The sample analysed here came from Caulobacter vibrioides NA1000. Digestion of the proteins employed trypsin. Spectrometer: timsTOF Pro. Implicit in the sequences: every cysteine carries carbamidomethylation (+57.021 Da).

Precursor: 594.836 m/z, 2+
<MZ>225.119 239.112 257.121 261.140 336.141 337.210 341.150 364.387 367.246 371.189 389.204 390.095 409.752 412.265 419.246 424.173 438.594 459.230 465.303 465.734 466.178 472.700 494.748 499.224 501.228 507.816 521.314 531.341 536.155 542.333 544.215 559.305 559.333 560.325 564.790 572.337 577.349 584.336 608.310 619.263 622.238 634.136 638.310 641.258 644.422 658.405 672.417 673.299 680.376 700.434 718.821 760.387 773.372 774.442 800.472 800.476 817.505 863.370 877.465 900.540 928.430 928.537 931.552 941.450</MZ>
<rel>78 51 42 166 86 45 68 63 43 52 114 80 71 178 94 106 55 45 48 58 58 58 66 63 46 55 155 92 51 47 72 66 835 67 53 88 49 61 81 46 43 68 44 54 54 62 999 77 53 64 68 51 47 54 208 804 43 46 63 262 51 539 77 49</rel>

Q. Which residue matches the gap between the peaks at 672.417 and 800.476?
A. The gap equals 128.059 and corresponds to glutamine (Q), which has a residue mass of 128.059.

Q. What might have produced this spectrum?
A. RLAAFLQQLE - 0.99

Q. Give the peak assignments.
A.
261.140  y2
371.189  y3-18
389.204  y3
412.265  b4
521.314  b9(2+)
531.341  a5
559.333  b5
644.422  a6
672.417  b6
760.387  y6-17
800.476  b7
900.540  a8
928.537  b8

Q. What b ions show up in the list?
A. b4, b5, b6, b7, b8 and b9.